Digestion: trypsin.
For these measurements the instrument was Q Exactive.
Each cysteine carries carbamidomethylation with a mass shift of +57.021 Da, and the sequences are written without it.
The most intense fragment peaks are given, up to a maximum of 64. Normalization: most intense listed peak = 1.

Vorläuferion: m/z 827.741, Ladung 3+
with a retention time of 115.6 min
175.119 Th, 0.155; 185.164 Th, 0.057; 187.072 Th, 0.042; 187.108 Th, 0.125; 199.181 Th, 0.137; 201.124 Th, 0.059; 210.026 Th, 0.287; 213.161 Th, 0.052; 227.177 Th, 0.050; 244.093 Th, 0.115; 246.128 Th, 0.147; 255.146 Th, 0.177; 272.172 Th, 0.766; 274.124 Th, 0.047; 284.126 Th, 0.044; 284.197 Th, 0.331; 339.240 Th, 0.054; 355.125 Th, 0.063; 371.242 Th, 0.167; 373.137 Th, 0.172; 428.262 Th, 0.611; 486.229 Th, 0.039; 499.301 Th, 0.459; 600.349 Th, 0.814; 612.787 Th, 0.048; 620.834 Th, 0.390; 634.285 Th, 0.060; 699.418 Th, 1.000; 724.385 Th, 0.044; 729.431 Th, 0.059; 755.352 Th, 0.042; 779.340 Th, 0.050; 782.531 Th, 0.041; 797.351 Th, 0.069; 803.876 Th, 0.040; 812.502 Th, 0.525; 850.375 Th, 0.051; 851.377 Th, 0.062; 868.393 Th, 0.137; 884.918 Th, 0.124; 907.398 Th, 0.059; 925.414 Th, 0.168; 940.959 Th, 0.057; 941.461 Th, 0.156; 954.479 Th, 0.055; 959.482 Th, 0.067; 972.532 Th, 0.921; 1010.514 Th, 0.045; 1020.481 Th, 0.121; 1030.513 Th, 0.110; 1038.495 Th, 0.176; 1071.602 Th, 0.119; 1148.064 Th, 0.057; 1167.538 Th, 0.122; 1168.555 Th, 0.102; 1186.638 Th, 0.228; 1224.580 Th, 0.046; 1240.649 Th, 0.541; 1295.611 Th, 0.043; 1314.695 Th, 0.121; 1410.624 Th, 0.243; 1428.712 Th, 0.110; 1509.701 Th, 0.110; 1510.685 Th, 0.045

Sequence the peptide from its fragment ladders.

Precursor: m/z 827.741; charge: 3+; neutral mass: 2480.201 Da.

y ions, from the C-terminus, starting at water plus a proton (19.018):
y1 175.119: +156.101 = R
y2 272.172: +97.053 = P
y3 371.242: +99.070 = V
y4 428.262: +57.020 = G
y5 499.301: +71.039 = A
y6 600.349: +101.048 = T
y7 699.418: +99.069 = V
y8 812.502: +113.084 = L/I
y9 972.532: +160.030 = C(+57.02)
y10 1071.602: +99.070 = V
y11 1186.638: +115.036 = D
y(n) 1314.695: +128.057 = possibly Q, or A + G
Subtract the last y ion from the whole peptide (MH+): 1166.51 = residues not identified by this step

From the N-terminus, the b series, with one proton (1.007) as its origin:
b(n) 634.285: +633.278 = residues not identified by this step
b(n) 797.351: +163.066 = Y
b(n) 868.393: +71.042 = A
b(n) 925.414: +57.021 = G
b(n) 1038.495: +113.081 = L/I
b(n) 1167.538: +129.043 = E
b(n) 1295.611: +128.073 = possibly Q, or A + G
b(n) 1410.624: +115.013 = D
b(n) 1509.701: +99.077 = V

Result: [gap 633.278]YAGLE[gap 128.073]DVCLVTAGVPR, incomplete where a mass is shown. Each L may be isoleucine.

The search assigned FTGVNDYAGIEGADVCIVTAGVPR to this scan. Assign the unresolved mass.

FTGVND weighs 633.276, for the gap of 633.278.
GA weighs 128.059, for the gap of 128.073.
Whole peptide: calculated 2480.201 Da, measured 2480.201.

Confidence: 0.99
Fragment assignments: 699.418 = y7 | 972.532 = y9 | 600.349 = y6 | 272.172 = y2 | 428.262 = y4 | 1240.649 = y12-17 | 812.502 = y8 | 499.301 = y5 | 1410.624 = b14 | 1186.638 = y11 | 255.146 = y2-17 | 1038.495 = b10 | 373.137 = int(EGAD) | 925.414 = b9 | 371.242 = y3 | 175.119 = y1 | 246.128 = int(CI-28) | 868.393 = b8 | 1167.538 = b11 | 1314.695 = y13 | 1020.481 = b10-18 | 1071.602 = y10 | 244.093 = int(GAD) | 1509.701 = b15 | 797.351 = b7 | 634.285 = b6 | 907.398 = b9-18 | 201.124 = int(VT) | 185.164 = int(IV-28) | 213.161 = int(IV) | 850.375 = b8-18 | 779.340 = b7-18 | 274.124 = int(CI) | 1295.611 = b13 | 187.072 = int(EG)